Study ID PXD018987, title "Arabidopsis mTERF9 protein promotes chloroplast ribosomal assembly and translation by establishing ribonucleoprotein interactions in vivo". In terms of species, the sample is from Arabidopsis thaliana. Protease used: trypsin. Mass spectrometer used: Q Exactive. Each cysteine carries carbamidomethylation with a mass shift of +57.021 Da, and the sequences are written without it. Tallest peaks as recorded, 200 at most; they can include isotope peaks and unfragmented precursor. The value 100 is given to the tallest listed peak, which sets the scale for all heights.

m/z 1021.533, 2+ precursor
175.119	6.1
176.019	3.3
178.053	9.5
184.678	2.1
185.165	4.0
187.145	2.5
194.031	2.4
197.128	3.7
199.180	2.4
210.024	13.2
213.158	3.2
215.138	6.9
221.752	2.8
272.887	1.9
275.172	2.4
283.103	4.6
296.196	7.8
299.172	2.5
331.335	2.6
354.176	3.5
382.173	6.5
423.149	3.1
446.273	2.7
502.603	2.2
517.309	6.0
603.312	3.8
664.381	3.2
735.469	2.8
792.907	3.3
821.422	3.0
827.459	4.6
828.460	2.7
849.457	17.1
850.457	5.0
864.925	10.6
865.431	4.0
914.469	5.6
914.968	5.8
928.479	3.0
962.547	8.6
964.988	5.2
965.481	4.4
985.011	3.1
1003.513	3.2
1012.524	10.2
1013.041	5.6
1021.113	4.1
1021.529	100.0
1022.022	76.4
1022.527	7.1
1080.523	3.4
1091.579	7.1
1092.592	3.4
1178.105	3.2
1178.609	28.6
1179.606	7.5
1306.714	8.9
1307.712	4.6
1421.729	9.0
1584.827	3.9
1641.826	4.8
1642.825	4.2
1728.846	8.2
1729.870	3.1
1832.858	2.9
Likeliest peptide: ITVSGYDKSEIGQFAATVR
How sure: 0.99
Lower-ranked matches: -
Calculated mass: 2041.0480 Da
Share of listed intensity explained: 80%
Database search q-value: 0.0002
Measured neutral mass: 2041.051 Da
Residues the ladder does not order: G12-Q13, A16-V18
Fragment annotation: 1021.53 [precursor++]; 1022.02 [precursor++ isotope]; 1178.61 [y11+]; 849.46 [y8+]; 864.93 [y16++]; 1012.52 [precursor-H2O++]; 1421.73 [y13+]; 1306.71 [y12+]; 962.55 [y9+]; 1728.85 [y16+]; 296.20 [b3-H2O+]; 1179.61 [y11+ isotope]; 1022.53 [precursor++ 2nd isotope]; 1091.58 [y10+]; 215.14 [b2+]; 175.12 [y1+]; 517.31 [y5+]; 914.97 [y17++ isotope]; 914.47 [y17++]; 964.99 [y18++]; 850.46 [y8+ isotope]; 1641.83 [y15+]; 1307.71 [y12+ isotope]; 965.48 [y18++ isotope]; 1642.83 [y15+ isotope]; 865.43 [y16++ isotope]; 1584.83 [y14+]; 603.31 [b6-H2O+]; 197.13 [b2-H2O+]; 1080.52 [b10+]; 1092.59 [y10+ isotope]; 792.91 [y14++]; 664.38 [y6+]; 423.15 [int(SGYD)]; 821.42 [y15++]; 446.27 [y4+]; 187.15 [a2+]; 299.17 [int(IGQ)]